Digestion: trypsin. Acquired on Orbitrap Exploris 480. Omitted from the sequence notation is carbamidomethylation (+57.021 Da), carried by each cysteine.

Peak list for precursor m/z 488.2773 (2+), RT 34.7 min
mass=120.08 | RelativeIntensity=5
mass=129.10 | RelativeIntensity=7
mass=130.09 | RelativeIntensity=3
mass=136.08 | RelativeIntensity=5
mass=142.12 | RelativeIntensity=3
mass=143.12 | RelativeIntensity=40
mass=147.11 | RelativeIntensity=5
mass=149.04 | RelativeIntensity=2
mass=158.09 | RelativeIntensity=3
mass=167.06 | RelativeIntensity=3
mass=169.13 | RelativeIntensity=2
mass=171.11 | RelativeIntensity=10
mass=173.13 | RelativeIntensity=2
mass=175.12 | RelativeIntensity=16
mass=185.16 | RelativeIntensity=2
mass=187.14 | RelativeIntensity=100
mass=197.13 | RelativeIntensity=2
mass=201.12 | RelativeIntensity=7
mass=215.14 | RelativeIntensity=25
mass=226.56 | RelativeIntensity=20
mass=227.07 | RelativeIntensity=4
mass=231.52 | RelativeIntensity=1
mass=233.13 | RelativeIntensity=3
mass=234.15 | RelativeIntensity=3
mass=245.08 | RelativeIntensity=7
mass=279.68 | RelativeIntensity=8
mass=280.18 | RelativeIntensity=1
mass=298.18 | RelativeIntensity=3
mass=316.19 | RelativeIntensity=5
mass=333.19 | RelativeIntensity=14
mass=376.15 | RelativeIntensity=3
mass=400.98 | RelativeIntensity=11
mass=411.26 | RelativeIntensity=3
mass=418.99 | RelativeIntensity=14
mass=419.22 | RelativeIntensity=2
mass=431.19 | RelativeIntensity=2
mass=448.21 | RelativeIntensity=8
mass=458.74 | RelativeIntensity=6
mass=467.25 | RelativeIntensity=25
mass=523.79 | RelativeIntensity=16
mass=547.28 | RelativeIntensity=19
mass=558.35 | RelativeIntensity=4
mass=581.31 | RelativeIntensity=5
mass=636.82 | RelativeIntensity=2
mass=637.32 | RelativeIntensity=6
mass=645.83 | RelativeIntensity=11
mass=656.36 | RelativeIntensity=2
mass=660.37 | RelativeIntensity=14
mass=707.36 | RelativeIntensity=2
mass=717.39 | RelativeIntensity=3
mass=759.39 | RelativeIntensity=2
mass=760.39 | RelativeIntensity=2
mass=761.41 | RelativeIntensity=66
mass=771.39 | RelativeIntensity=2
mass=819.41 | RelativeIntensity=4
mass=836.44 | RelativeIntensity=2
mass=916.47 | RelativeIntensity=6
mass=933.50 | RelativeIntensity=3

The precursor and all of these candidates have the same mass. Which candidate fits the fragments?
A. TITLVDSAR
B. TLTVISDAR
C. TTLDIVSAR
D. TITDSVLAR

Candidate A.

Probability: 99%
Fragment ions:
mz,ion
175.12,y1
333.19,y3
448.21,y4
547.28,y5
660.37,y6
761.41,y7
215.14,b2
316.19,b3
158.09,y1-NH3
431.19,y4-NH3
197.13,b2-H2O
298.18,b3-H2O
411.26,b4-H2O
187.14,a2